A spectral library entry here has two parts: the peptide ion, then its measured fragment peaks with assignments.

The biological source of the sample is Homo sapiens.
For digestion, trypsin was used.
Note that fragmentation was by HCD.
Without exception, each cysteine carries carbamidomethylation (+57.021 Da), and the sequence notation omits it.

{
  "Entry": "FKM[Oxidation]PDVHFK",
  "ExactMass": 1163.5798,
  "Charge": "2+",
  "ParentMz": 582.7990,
  "mz": [120.080,129.102,142.328,147.113,149.423,205.347,230.129,250.733,258.126,259.145,272.536,276.170,294.182,304.046,304.133,305.133,325.004,359.206,400.107,423.208,431.242,449.218,509.266,530.315,558.676,573.415,605.149,617.947,659.421,742.385,743.405,803.023,806.935,825.419,889.424,890.450,906.424,907.448,946.903,1072.984],
  "intensity": [27.8,100.0,8.3,15.2,10.2,8.5,13.0,9.4,13.5,9.2,8.5,57.9,21.1,8.7,12.2,8.3,8.7,13.3,8.4,20.6,21.2,12.5,20.8,16.9,12.0,8.7,10.0,11.1,8.4,81.2,19.8,8.5,9.3,31.3,52.1,15.3,12.2,15.3,9.9,8.9],
  "assignment": ["imm(F)","y1-H2O","","y1","","","","","","b2-NH3","","b2","y2","","","","","b3-CH4SO","","b3","y3","int. PDVH","y8 2+","y4","","","","","","y6","","","","","y7","","","","",""]
}
Match confidence: very high, 99%

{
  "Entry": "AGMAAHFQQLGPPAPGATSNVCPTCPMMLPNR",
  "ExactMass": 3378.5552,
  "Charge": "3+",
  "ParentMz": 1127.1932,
  "mz": [266.150,359.137,386.214,499.300,528.242,539.239,599.315,608.790,627.309,630.340,686.306,814.361,858.431,892.449,942.425,1001.957,1018.467,1027.512,1037.491,1055.509,1095.509,1112.532,1119.522,1134.532,1135.014,1163.539,1216.565,1237.054,1286.589,1349.672,1359.600,1376.594,1377.647,1475.669,1589.709,1602.786,1676.731,1677.732,1777.802,2002.901],
  "intensity": [11.1,4.3,50.3,26.5,8.6,4.4,4.5,11.0,17.7,11.8,9.6,13.0,46.1,9.1,25.2,23.5,10.4,7.3,6.9,48.8,7.0,66.8,9.5,13.2,18.0,4.4,100.0,4.4,7.6,12.6,6.4,76.8,96.1,14.3,10.1,8.1,8.9,11.0,7.1,16.9],
  "assignment": ["int. PPA","int. CPT","y3","y4","int. PGATSN","b6","","y10 2+","","y5","b7","b8","y7","","b9","y18 2+","y8","a10","","b10","b11-NH3","b11","y9","y21 2+","","","y10","","","","","y11","","y12","y13","b17","y14","y14 iso1","y15","y18"]
}
Match confidence: very high, 99%